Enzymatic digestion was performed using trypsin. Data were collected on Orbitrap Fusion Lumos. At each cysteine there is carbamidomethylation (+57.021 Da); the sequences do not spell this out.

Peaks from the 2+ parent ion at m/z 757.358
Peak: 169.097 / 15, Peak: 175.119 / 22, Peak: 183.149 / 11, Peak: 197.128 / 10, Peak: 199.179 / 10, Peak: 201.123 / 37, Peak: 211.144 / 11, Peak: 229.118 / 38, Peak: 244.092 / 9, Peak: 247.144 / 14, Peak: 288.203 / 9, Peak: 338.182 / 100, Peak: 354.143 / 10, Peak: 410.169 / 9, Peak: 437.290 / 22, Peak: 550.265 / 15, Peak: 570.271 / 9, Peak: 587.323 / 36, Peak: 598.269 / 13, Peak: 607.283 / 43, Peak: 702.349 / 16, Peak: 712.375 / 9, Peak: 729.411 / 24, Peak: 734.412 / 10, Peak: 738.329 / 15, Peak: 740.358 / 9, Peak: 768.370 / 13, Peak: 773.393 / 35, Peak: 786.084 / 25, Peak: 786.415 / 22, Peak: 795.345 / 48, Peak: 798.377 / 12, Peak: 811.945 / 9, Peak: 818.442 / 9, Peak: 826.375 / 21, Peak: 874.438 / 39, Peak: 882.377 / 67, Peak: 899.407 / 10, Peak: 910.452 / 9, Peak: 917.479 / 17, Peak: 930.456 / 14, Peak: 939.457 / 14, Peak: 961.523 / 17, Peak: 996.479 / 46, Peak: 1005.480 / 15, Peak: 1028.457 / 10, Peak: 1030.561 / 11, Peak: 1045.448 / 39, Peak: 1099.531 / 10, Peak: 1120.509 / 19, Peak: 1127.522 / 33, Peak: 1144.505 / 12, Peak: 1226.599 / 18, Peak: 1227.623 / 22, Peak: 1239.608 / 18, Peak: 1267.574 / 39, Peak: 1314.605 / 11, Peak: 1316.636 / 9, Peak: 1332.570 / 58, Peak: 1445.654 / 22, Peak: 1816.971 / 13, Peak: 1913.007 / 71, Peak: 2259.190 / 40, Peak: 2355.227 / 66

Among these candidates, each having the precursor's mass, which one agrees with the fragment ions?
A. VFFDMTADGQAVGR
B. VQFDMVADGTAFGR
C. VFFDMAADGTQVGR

Choice A, VFFDMTADGQAVGR. Ion matches (b and y): 9 for A, 2 for B and 6 for C.

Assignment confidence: high
Fragment matches: y(9) = 874.438 | y(12) = 1267.574 | y(6) = 587.323 | y(8) = 773.393 | y(1) = 175.119 | y(11) = 1120.509 | y(7) = 702.349 | y(10) = 1005.480 | b(2) = 247.144
Another precursor seems to contribute: VEMITDHIGMVYSGMGPDYR, 3+, precursor 757.68. Ions: b(2) = 229.118 | y(2) = 338.182 | y(4) = 550.265 | y(5) = 607.283 | y(6) = 738.329 | y(7) = 795.345 | b(7) = 826.375 | y(8) = 882.377 | b(8) = 939.457 | b(9) = 996.479 | y(9) = 1045.448 | b(10) = 1127.522 | y(10) = 1144.505 | b(11) = 1226.599 | y(12) = 1332.570 | y(13) = 1445.654